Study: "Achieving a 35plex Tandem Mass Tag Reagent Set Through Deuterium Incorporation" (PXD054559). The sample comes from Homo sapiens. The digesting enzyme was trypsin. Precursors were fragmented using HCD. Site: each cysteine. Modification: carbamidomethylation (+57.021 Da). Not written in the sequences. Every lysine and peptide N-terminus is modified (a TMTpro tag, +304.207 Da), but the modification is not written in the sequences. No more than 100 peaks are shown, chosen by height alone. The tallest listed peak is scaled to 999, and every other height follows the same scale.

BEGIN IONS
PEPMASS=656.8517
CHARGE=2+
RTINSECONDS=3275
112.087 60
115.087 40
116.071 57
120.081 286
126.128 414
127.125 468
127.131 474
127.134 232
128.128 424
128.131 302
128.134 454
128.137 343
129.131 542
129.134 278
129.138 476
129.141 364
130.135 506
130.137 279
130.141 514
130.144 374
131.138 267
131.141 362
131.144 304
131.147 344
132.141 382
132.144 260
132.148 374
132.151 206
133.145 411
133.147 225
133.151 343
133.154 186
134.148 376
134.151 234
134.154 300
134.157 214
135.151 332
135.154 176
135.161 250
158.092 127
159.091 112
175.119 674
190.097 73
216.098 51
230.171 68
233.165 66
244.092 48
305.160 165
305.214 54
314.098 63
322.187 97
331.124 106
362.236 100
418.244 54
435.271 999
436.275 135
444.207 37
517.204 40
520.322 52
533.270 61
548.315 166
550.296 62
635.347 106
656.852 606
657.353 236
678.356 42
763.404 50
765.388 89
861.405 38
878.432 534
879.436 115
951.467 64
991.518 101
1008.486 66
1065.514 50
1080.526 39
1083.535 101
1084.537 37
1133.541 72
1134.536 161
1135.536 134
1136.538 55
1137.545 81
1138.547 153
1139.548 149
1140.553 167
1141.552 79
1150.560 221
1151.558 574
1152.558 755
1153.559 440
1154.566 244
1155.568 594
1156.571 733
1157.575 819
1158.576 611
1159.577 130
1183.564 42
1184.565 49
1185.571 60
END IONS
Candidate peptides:
1) GWSQDLFR (confidence 99%)
Explained intensity: 71%
Bonds covered: 7 of 7
Observed mass: 1311.689 Da
Residues the ladder does not order: none
Peak annotations:
- R-NH3 immonium, 112.087
- F immonium, 120.081
- reporter ion, 126.128
- reporter ion, 127.125
- reporter ion, 127.131
- reporter ion, 127.134
- reporter ion, 128.128
- reporter ion, 128.131
- reporter ion, 128.134
- reporter ion, 128.137
- reporter ion, 129.131
- reporter ion, 129.134
- reporter ion, 129.138
- reporter ion, 129.141
- reporter ion, 130.135
- reporter ion, 130.137
- reporter ion, 130.141
- reporter ion, 130.144
- reporter ion, 131.138
- reporter ion, 131.141
- reporter ion, 131.144
- reporter ion, 131.147
- reporter ion, 132.141
- reporter ion, 132.144
- reporter ion, 132.148
- reporter ion, 132.151
- reporter ion, 133.145
- reporter ion, 133.147
- reporter ion, 133.151
- reporter ion, 133.154
- reporter ion, 134.148
- reporter ion, 134.151
- reporter ion, 134.154
- reporter ion, 134.157
- reporter ion, 135.151
- reporter ion, 135.154
- reporter ion, 135.161
- y1-NH3+, 158.092
- W immonium, 159.091
- y1+, 175.119
- y2-NH3+, 305.160
- tag ion, 305.214
- y2+, 322.187
- SQD internal, 331.124
- b1+, 362.236
- y3-NH3+, 418.244
- y3+, 435.271
- y3+ isotope, 436.275
- SQDL internal, 444.207
- WSQD internal, 517.204
- a2+, 520.322
- y4-NH3+, 533.270
- b2+, 548.315
- y4+, 550.296
- b3+, 635.347
- precursor++, 656.852
- precursor++ isotope, 657.353
- y5+, 678.356
- b4+, 763.404
- y6+, 765.388
- b5-NH3+, 861.405
- b5+, 878.432
- b5+ isotope, 879.436
- y7+, 951.467
- b6+, 991.518